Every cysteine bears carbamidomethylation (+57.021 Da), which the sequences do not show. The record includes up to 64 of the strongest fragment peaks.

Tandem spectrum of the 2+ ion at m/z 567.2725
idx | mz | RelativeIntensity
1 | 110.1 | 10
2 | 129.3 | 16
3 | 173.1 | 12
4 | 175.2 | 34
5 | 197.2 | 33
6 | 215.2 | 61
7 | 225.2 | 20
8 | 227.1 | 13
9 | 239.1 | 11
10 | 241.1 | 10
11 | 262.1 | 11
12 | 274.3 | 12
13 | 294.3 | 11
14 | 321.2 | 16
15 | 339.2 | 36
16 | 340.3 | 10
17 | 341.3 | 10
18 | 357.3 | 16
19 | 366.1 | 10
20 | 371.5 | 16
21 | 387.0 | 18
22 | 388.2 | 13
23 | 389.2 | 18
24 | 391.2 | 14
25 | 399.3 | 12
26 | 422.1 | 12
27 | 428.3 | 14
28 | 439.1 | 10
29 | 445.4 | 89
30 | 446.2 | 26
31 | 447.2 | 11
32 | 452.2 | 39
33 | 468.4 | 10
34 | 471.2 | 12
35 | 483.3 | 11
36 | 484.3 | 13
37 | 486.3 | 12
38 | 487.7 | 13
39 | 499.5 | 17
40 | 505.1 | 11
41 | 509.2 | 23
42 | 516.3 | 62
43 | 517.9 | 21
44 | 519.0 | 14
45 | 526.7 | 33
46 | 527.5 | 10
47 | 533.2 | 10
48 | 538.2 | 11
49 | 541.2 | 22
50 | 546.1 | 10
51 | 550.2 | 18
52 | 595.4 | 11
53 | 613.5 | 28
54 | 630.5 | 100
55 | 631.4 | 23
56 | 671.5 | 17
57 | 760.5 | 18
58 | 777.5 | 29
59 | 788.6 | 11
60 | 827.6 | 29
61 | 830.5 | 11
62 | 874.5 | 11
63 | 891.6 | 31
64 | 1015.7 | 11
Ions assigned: y(1) = 175.2, a(2) = 215.2, b(2)-18 = 225.2, y(2) = 274.3, b(3)-18 = 339.2, b(3) = 357.3, y(4)-17 = 428.3, y(4) = 445.4, y(4) 13C = 446.2, b(4)-18 = 486.3, y(5) = 516.3, y(6) = 630.5, y(6) 13C = 631.4, b(6)-18 = 671.5, y(7)-17 = 760.5, y(7) = 777.5, y(8)-17 = 874.5, y(8) = 891.6
Suggested sequence: ELNM(+15.99)NAGNVR - 0.99
PTMs: oxidation on M4 | Calculated mass: 1132.5295 Da | Matched intensity: 47% | Bonds covered: 7 of 9 | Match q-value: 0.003 | Species: Deinococcus radiodurans | Observed mass: 1132.530 Da | Stretches of unproven order: E1-L2, G7-N8

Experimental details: The protein sample was treated with trypsin for digestion. Fragmentation by HCD. Low-resolution MS/MS; allow 0.5 m/z on fragment masses.